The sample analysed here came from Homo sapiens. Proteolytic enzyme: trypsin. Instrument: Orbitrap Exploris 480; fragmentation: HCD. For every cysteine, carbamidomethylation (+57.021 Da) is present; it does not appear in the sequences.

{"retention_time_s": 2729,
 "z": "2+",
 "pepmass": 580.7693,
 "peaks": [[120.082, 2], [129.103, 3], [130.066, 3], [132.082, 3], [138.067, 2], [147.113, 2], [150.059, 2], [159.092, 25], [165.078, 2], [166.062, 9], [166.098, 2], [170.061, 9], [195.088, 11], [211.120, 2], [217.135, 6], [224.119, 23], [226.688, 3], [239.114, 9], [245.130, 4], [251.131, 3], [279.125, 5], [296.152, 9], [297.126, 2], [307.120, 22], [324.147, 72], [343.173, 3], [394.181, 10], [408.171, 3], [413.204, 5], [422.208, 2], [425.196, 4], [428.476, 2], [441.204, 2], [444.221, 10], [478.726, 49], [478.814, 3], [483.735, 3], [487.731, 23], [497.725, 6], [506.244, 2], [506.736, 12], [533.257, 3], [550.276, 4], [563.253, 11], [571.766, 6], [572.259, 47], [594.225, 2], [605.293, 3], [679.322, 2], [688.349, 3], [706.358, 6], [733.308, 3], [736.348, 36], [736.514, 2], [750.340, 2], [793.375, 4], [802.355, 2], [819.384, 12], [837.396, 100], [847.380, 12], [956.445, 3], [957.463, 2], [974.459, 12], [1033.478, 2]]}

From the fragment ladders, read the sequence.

A neutral mass of 1159.524 Da follows from the precursor at m/z 580.7693 with charge 2+.

y series read C-terminus first; origin at water plus a proton (19.018):
y1 150.059: +131.041 = M
y2 297.126: +147.067 = F
y3 394.181: +97.055 = P
y4 550.276: +156.095 = R
y5 679.322: +129.046 = E
y6 736.348: +57.026 = G
y7 837.396: +101.048 = T
y8 974.459: +137.063 = H
From: last y ion; to: whole peptide (MH+); difference: 186.07 = W

b ions, from the N-terminus, starting at a proton (1.007):
b2 324.147: +323.140 = maybe H + W; order not shown
b3 425.196: +101.049 = T

Sequence matched: WHTGERPFM (theoretical mass 1159.523 Da).

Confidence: 0.99
Ions assigned: 120.08: imm. F, 150.06: y1, 159.09: imm. W, 211.12: int HT-CO, 217.14: int PF-CO, 239.11: int HT, 245.13: int PF, 296.15: a2, 297.13: y2, 324.15: b2, 343.17: int GER, 394.18: y3, 425.20: b3, 444.22: int TGER, 478.73: y8-H2O++, 487.73: y8++, 497.73: b8-NH3++, 506.24: b8++, 533.26: y4-NH3, 550.28: y4, 571.77: parent-H2O++, 572.26: parent-NH3++, 679.32: y5, 736.35: y6, 750.34: b6-NH3, 819.38: y7-H2O, 837.40: y7, 847.38: b7-NH3, 956.45: y8-H2O, 974.46: y8